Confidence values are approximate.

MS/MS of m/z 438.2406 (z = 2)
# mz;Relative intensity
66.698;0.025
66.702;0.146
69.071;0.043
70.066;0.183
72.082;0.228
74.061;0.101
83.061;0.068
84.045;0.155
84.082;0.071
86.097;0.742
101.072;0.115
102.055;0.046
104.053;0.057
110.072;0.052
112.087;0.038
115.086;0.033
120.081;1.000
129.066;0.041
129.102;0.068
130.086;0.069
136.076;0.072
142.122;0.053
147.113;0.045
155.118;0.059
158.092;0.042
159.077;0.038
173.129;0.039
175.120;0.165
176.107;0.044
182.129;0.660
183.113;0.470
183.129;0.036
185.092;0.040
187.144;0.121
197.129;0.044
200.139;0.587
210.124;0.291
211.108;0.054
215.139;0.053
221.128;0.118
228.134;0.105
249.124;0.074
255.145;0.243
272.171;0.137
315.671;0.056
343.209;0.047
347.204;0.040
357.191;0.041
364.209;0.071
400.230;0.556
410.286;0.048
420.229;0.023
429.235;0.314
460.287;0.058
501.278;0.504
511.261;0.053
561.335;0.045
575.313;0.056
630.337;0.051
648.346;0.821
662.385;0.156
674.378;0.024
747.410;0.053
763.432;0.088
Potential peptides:
- QVFTGAPR - very strong
PTMs: none
Precursor mass error: +0.6 ppm
Intensity explained: 62%
Cleavages seen: 7 of 7
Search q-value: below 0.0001
From protein: Citrate synthase (gltA, Q1D6L0)
Neutral mass: 874.467 Da
Order taken from the database: none
Peak labels:
  70.07 Imm-P
  72.08 Imm-V
  74.06 Imm-T
  84.05 Imm-Q-NH3
  101.07 a1
  112.09 Imm-R-NH3
  120.08 Imm-F
  129.07 internal GA
  158.09 y1-NH3
  159.08 internal TG
  175.12 y1
  200.14 a2
  210.12 b2-H2O
  211.11 b2-NH3
  221.13 internal FT-CO
  228.13 b2
  249.12 internal FT
  255.15 y2-NH3
  272.17 y2
  315.67 y6-H2O²⁺
  343.21 y3
  347.20 a3
  357.19 b3-H2O
  400.23 y4
  429.24 precursor-H2O²⁺
  501.28 y5
  630.34 y6-H2O
  648.35 y6
  747.41 y7
Likely also present: ITTTLATR [z=2] - b2 215.14, y4 460.29, y5 561.34, y6 662.39, y7 763.43

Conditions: organism=Myxococcus xanthus DK 1622. Recorded for this sample: strain: DK1622 derivative. Proteolysis: trypsin. The mass spectrometer used for acquisition was Q Exactive.